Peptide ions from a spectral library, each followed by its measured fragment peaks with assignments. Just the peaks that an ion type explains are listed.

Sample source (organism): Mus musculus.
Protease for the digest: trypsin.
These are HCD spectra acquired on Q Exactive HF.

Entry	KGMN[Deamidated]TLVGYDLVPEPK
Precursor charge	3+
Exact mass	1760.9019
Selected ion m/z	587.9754
#m/z	RelativeIntensity	label
129.102	40.3	y1-H2O+
130.087	11.1	y1-NH3+
136.076	63.8	Y immonium
147.113	17.8	y1+
185.165	16.5	internal-LV-CO
187.108	15.4	y3++
201.124	16.9	internal-DL-CO
213.160	11.4	internal-LV
226.155	20.5	y2-H2O+
227.102	9.8	internal-PE
229.119	9.3	internal-DL
244.166	100.0	y2+
336.119	12.1	internal-GYD
470.261	68.8	y4+
569.332	16.2	y5+
646.320	19.7	b6+
745.395	10.5	b7+
797.449	15.5	y7+
802.411	11.6	b8+
1080.507	12.5	b10+
END
Posterior probability: 0.90

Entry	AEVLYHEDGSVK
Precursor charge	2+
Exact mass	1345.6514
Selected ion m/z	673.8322
#m/z	RelativeIntensity	label
129.102	39.8	y1-H2O+
130.086	20.2	y1-NH3+
136.076	18.7	Y immonium
147.113	32.8	y1+
173.092	31.9	a2+
201.087	100.0	b2+
267.110	11.7	internal-HE
300.156	63.2	b3+
386.183	12.4	y7++
390.235	18.4	y4+
413.242	8.6	b4+
467.718	10.8	y8++
505.263	11.6	y5+
524.262	10.6	y9++
573.796	11.9	y10++
634.300	17.0	y6+
771.365	41.1	y7+
934.428	40.9	y8+
1047.505	17.9	y9+
END
Posterior probability: 0.99

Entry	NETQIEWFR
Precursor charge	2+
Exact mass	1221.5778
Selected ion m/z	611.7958
#m/z	RelativeIntensity	label
120.081	100.0	F immonium
158.092	20.1	y1-NH3+
175.120	34.3	y1+
216.098	38.5	a2+
226.082	30.9	b2-H2O+
244.092	41.1	b2+
322.189	17.6	y2+
508.267	31.6	y3+
637.308	36.1	y4+
750.392	37.4	y5+
878.446	25.7	y6+
979.502	44.1	y7+
END
Posterior probability: 0.99